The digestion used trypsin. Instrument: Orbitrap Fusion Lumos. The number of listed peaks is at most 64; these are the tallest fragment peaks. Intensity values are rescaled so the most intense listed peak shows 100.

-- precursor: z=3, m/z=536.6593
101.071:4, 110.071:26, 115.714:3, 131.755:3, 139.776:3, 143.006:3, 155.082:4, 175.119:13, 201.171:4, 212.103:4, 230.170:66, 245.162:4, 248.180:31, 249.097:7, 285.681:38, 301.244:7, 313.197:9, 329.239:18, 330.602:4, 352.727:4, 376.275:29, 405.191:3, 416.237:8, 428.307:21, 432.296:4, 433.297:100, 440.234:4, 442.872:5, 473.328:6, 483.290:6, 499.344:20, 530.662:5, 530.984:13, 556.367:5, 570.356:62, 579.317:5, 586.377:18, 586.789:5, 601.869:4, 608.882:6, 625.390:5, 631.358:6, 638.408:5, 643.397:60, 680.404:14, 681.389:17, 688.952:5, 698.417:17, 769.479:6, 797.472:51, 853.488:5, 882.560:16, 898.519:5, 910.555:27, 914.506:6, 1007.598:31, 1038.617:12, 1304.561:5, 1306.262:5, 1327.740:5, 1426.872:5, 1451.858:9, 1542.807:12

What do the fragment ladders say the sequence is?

Charge 3+ and m/z 536.6593 put the neutral mass of the precursor at 1606.956 Da.

Take water plus a proton (19.018) as the start and read the y series from the C-terminus:
y1 376.275: +357.257 = K(+229.16)
y2 433.297: +57.022 = G
y3 570.356: +137.059 = H
y4 698.417: +128.061 = Q
What is left from the last y ion to MH+: 909.55 = unidentified residues

b series | from N-terminus | start H+ (1.007):
b1 329.239: +328.232 = V with the terminal +229.16
b2 428.307: +99.068 = V
b3 499.344: +71.037 = A
b4 586.377: +87.033 = S
b5 643.397: +57.020 = G
b7 797.472: +154.075 = possibly G + P
b8 910.555: +113.083 = L/I
b9 1038.617: +128.062 = Q
From: last b ion; to: whole peptide (MH+ - H2O); difference: 551.34 = unidentified residues

These singly charged ions give only part of the sequence: (tmt)-VVASG[154.075]LQHGK(tmt). Each L may be isoleucine.

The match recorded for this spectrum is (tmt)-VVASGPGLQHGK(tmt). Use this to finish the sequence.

154.075: PG, 154.074 by calculation
Its calculated mass is 1606.956 Da, and the precursor gives 1606.956.

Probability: 0.99
Assignments: 101.071 is imm Q; 110.071 is imm H; 155.082 is int. GP; 212.103 is int. GPG; 230.170 is whole tag; 285.681 is y3^2; 301.244 is a1; 329.239 is b1; 376.275 is y1; 428.307 is b2; 433.297 is y2; 483.290 is y7^2; 499.344 is b3; 530.984 is p-NH3^3; 570.356 is y3; 586.377 is b4; 625.390 is b5-H2O; 643.397 is b5; 680.404 is y4-H2O; 681.389 is y4-NH3; 698.417 is y4; 769.479 is a7; 797.472 is b7; 882.560 is a8; 910.555 is b8; 1038.617 is b9